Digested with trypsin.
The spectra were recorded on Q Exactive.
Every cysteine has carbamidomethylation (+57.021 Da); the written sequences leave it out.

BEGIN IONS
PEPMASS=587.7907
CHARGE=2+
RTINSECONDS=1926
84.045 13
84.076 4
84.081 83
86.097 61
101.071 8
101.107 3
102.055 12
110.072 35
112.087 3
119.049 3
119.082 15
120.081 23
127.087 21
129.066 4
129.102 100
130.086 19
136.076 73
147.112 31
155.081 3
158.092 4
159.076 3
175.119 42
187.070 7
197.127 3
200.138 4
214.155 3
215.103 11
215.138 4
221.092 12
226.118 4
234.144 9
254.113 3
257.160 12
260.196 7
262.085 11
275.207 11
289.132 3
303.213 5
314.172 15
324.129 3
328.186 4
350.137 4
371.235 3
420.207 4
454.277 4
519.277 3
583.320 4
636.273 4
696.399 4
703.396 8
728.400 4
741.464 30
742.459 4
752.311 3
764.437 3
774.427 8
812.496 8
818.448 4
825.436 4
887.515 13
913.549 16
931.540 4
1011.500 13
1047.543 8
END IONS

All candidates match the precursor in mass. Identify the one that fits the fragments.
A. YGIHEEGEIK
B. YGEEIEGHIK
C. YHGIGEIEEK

Result: B, YGEEIEGHIK.

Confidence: very high, 99%
Explained peaks: {"84.045": "immonium E-H2O", "84.081": "immonium K-NH3", "86.097": "immonium L/I", "101.107": "immonium K", "102.055": "immonium E", "110.072": "immonium H", "129.102": "y1-H2O", "130.086": "y1-NH3", "136.076": "immonium Y", "147.112": "y1", "221.092": "b2", "260.196": "y2", "324.129": "int. EGH", "350.137": "b3", "454.277": "y4", "583.320": "y5", "696.399": "y6", "825.436": "y7", "1011.500": "y9"}
Probably co-isolated: KCLAAIVGESK (2+), giving y2 234.144, b2 289.132, y4 420.207, y5 519.277, y7 703.396, y9 887.515, y10 1047.543